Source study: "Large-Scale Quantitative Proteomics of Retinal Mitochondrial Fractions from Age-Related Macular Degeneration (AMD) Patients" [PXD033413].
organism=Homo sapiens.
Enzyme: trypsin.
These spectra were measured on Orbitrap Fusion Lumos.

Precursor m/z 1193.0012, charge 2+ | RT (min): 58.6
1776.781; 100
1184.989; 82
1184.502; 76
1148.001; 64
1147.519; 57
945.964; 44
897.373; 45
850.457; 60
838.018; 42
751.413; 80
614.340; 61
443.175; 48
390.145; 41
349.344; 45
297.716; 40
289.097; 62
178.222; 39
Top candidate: C[Carbamidomethyl]QTAMPQYGC[Carbamidomethyl]VWC[Carbamidomethyl]EGERPR - 0.60 or other - 0.40
Precursor neutral mass: 2383.988 Da
Assigned peaks: b2 289.10 | b3 390.15 | b4-H2O 443.18 | y5 614.34 | prec-NH3 2+ 1184.50 | y14-NH3 1776.78